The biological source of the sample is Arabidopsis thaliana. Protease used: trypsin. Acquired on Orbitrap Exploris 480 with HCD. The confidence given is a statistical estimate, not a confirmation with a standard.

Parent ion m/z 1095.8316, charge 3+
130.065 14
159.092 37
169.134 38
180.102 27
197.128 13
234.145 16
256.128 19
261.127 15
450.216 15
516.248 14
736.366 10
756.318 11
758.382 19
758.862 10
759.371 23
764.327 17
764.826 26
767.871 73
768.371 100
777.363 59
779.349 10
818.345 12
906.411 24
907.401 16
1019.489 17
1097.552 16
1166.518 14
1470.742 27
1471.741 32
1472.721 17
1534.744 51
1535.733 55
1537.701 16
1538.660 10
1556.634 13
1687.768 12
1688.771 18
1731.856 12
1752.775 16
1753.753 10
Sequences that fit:
1) LMDYGFHGPTMSW(diox)PVPGTLM(ox)IEPTESESK, 0.15
2) LMDYGFHGPTM(diox)SWPVPGTLM(ox)IEPTESESK, 0.10
3) LM(diox)DYGFHGPTMSWPVPGTLM(ox)IEPTESESK, 0.10
Localization is not certain.
Measured neutral mass: 3284.473 Da
Ion assignments under the best match: 159.092 (immonium W); 234.145 (y_2); 256.128 (int GPT); 450.216 (y_4); 516.248 (int PGTLM(ox)); 758.862 (y_14-H2O++); 759.371 (y_14-NH3++); 767.871 (y_14++); 768.371 (y_14++ iso1); 777.363 (y_7); 906.411 (y_8); 1019.489 (y_9); 1166.518 (y_10); 1470.742 (y_14-CH4SO); 1471.741 (y_14-CH4SO iso1); 1534.744 (y_14)